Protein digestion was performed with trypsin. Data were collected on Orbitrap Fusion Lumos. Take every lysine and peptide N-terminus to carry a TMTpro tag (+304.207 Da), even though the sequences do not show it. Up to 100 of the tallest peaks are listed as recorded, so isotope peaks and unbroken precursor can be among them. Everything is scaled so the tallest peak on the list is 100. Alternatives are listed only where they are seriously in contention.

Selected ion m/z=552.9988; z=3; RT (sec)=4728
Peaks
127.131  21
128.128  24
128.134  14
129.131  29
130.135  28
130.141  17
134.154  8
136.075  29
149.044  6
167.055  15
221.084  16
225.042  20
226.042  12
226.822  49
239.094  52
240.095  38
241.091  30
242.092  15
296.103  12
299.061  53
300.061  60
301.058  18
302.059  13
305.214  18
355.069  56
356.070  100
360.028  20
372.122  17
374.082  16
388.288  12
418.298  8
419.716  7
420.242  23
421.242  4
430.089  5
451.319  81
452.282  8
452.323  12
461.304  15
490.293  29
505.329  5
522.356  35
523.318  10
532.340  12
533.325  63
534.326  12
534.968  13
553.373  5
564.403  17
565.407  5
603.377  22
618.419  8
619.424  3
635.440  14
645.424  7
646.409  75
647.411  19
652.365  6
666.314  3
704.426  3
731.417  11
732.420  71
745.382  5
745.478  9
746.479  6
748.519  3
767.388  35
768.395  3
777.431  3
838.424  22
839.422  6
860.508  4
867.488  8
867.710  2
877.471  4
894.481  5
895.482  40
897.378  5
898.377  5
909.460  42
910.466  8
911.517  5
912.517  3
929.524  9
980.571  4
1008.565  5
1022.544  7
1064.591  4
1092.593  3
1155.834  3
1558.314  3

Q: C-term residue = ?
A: Residue: lysine (K).

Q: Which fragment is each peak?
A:
  451.32 y1
  522.36 y2
  635.44 y3
  748.52 y4
  452.28 b1
  523.32 b2
  652.37 b3
  767.39 b4
  838.42 b5
  909.46 b6
  1022.54 b7
  505.33 y2-NH3
  618.42 y3-NH3
  305.21 tag ion
  127.13 tag reporter
  128.13 tag reporter
  128.13 tag reporter
  129.13 tag reporter
  130.14 tag reporter
  130.14 tag reporter
  134.15 tag reporter
  452.32 y1 iso1
  619.42 y3-NH3 iso1
  768.40 b4 iso1
  839.42 b5 iso1
  910.47 b6 iso1

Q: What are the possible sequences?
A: FAEDAALLAK
Reliability: high, 99%

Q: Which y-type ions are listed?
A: y1, y2, y3 and y4.

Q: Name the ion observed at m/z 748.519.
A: Assignment for m/z 748.519: y4, i.e. the last 4 residues (LLAK), charge 1+.

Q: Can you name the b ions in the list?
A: b1, b2, b3, b4, b5, b6 and b7.